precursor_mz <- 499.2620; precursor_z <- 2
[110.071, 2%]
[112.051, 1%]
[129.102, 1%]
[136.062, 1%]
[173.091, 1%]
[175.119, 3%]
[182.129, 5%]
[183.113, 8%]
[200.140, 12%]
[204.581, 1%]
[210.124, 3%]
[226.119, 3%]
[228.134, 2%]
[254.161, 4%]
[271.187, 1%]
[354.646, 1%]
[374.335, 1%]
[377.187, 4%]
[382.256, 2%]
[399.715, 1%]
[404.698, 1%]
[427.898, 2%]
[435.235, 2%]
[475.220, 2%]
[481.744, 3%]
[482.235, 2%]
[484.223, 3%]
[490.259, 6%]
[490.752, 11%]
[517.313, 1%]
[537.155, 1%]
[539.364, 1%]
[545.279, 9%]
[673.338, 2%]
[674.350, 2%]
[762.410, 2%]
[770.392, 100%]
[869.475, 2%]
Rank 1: QVPQNAANR
ID confidence: confident
Runners-up: nothing close
Mods: none | Molecular formula: C40H68N16O14 | Theoretical neutral mass: 996.5101 Da | Error: -0.6 ppm | Intensity explained: 76% | Cleavages seen: 5 of 8 | Species: Homo sapiens | Precursor neutral mass: 996.509 Da | Order not fixed by the main ion series: N5-N8
Peaks accounted for: 175.119 y1, 200.140 a2, 210.124 b2-18, 226.119 internal PQ, 228.134 b2, 377.187 y7-17^2, 435.235 y8^2, 482.235 internal PQNAA, 490.259 precursor-18^2, 490.752 precursor-17^2, 545.279 y5, 673.338 y6, 770.392 y7

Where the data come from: The sample was obtained from Homo sapiens. The samples were not digested with a protease. Instrument of acquisition: Orbitrap Ascend.